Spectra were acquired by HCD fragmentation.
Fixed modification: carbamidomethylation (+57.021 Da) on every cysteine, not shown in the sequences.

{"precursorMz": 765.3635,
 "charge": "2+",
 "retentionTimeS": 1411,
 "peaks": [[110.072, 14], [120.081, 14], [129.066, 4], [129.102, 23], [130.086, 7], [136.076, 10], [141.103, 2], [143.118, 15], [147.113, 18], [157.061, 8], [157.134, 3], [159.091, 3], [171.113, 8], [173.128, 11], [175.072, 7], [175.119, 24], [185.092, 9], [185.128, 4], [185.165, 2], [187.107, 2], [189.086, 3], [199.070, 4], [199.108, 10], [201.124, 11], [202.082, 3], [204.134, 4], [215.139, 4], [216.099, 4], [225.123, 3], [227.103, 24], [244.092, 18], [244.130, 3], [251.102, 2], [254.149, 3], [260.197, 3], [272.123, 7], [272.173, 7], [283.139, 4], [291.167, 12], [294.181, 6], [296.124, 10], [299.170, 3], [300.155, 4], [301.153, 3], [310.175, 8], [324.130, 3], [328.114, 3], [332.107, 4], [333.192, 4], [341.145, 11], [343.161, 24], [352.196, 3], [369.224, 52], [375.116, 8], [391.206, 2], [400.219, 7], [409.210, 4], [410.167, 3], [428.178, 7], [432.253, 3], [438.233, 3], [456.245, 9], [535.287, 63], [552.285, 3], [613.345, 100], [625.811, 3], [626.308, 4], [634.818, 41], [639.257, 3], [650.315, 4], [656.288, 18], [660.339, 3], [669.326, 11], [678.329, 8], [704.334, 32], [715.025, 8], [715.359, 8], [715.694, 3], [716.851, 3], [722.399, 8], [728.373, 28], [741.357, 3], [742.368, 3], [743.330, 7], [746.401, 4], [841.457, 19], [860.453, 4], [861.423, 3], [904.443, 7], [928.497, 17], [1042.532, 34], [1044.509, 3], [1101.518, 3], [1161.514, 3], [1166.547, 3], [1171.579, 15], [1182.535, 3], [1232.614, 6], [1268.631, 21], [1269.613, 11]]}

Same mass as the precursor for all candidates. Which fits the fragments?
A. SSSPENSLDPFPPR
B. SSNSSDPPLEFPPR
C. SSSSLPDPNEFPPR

SSSPENSLDPFPPR, choice A.

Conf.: confident, 99%
Annotated peaks:
| m/z | ion |
|---|---|
| 613.35 | y5 |
| 369.22 | y3 |
| 634.82 | y11^2+ |
| 1042.53 | y9 |
| 728.37 | y6 |
| 227.10 | int. PE |
| 175.12 | y1 |
| 1268.63 | y11 |
| 841.46 | y7 |
| 656.29 | int. PENSLD |
| 244.09 | b3-H2O |
| 928.50 | y8 |
| 1171.58 | y10 |
| 120.08 | immonium F |
| 173.13 | int. SL-CO |
| 669.33 | y12-H2O^2+ |
| 341.15 | b4-H2O |
| 201.12 | int. SL |
| 199.11 | int. PE-CO |
| 185.09 | int. SP |
| 678.33 | y12^2+ |
| 157.06 | b2-H2O |
| 272.12 | int. SSP |
| 175.07 | b2 |
| 272.17 | y2 |
| 428.18 | int. SPEN |
| 626.31 | y11-NH3^2+ |
| 625.81 | y11-H2O^2+ |
| 352.20 | y3-NH3 |
| 202.08 | int. NS |
| 1161.51 | b11 |